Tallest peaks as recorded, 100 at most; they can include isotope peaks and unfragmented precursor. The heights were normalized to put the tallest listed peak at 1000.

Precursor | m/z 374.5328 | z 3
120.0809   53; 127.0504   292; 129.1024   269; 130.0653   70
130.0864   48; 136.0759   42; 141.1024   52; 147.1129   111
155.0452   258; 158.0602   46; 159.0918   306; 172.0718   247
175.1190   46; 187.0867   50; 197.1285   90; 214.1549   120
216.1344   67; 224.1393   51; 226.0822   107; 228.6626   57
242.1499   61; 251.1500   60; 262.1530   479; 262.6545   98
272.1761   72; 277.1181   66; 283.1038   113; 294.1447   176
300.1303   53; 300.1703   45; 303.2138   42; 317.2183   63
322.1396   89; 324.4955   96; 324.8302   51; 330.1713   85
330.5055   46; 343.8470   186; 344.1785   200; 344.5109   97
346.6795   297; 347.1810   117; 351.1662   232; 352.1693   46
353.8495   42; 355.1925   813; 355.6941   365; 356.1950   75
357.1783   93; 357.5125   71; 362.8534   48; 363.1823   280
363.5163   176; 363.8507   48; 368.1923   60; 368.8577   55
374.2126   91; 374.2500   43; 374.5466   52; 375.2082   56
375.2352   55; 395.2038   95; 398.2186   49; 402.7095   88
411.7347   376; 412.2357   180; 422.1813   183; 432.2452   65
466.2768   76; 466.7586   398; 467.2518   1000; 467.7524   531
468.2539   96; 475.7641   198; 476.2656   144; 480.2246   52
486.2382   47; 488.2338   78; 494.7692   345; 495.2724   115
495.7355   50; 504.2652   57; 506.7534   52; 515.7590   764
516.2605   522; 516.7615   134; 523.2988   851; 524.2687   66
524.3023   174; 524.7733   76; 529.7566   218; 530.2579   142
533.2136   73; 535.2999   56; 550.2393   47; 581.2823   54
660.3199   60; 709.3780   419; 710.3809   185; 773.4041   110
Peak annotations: {"147.1129": "y1", "303.2138": "y2", "466.2768": "y3", "523.2988": "y4", "262.1530": "y4++", "709.3780": "y5", "355.1925": "y5++", "411.7347": "y6++", "475.7641": "y7++", "172.0718": "b2", "300.1303": "b3", "129.1024": "y1-H2O", "130.0864": "y1-NH3", "346.6795": "y5-NH3++", "467.2518": "y7-NH3++", "524.2687": "y8-NH3++", "155.0452": "b2-NH3", "283.1038": "b3-NH3", "395.2038": "b4-H2O", "581.2823": "b5-H2O", "368.8577": "precursor-NH3+++", "214.1549": "int QL-CO", "242.1499": "int QL", "272.1761": "int LW-CO", "300.1703": "int LW", "356.1950": "int NQL", "136.0759": "immonium Y", "159.0918": "immonium W", "262.6545": "y4++ isotope", "347.1810": "y5-NH3++ isotope", "355.6941": "y5++ isotope", "412.2357": "y6++ isotope", "467.7524": "y7-NH3++ isotope", "468.2539": "y7-NH3++ 2nd isotope", "476.2656": "y7++ isotope", "524.3023": "y4 isotope", "524.7733": "y8-NH3++ isotope", "710.3809": "y5 isotope"}
Match: GNQLWGYRK (almost certain, 99%)
Theoretical neutral mass: 1120.5778 Da
Precursor error: -1.1 ppm
Share of listed intensity explained: 54%
Neutral mass: 1120.577 Da
Order not shown by the fragments: G1-N2

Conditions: Sample details: run type: standard. How were the ions fragmented? By HCD. No biological sample was used; the peptides were synthesised.